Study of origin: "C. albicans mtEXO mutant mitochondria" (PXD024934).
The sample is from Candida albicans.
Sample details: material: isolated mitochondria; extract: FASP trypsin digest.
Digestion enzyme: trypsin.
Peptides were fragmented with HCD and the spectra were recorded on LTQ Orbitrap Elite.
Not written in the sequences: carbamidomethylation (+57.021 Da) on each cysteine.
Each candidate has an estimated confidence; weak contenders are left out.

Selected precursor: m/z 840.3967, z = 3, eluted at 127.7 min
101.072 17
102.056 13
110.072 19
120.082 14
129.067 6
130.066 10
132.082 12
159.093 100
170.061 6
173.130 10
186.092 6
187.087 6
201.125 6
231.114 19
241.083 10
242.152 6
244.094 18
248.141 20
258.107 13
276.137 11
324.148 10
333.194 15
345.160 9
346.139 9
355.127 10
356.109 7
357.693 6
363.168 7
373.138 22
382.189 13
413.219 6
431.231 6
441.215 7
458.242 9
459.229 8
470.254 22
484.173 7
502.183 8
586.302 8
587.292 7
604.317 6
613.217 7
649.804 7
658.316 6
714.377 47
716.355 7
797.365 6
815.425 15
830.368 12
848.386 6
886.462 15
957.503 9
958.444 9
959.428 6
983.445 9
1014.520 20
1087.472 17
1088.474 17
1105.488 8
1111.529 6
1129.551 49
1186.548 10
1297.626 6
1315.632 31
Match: QFSLQEDQEVWN[+0.9840]GAATPFHWK
ID confidence: high
Molecular formula: C116H159N29O35
Calculated monoisotopic mass: 2518.1553 Da
Bonds covered: 14 of 20
Organism: Candida albicans
Neutral mass: 2518.168 Da
Ions assigned: 101.072 -> a1, 102.056 -> imm. E, 110.072 -> imm. H, 120.082 -> imm. F, 129.067 -> internal GA, 159.093 -> imm. W, 173.130 -> internal SL-CO, 201.125 -> internal SL, 242.152 -> internal LQ, 244.094 -> internal DQ, 248.141 -> a2, 276.137 -> b2, 324.148 -> internal HW, 333.194 -> y2, 345.160 -> b3-H2O, 346.139 -> b3-NH3, 355.127 -> internal QED-H2O, 357.693 -> y5^2, 363.168 -> b3, 373.138 -> internal QED, 382.189 -> internal PFH, 458.242 -> b4-H2O, 459.229 -> b4-NH3, 470.254 -> y3, 502.183 -> internal EDQE, 586.302 -> b5-H2O, 587.292 -> b5-NH3, 604.317 -> b5, 649.804 -> y11-NH3^2, 658.316 -> y11^2, 714.377 -> y5, 815.425 -> y6, 830.368 -> b7-H2O, 848.386 -> b7, 886.462 -> y7, 957.503 -> y8, 958.444 -> y16^2, 1014.520 -> y9, 1087.472 -> b9-H2O, 1088.474 -> b9-H2O isotope, 1105.488 -> b9, 1129.551 -> y10, 1186.548 -> b10-H2O, 1297.626 -> y11-H2O, 1315.632 -> y11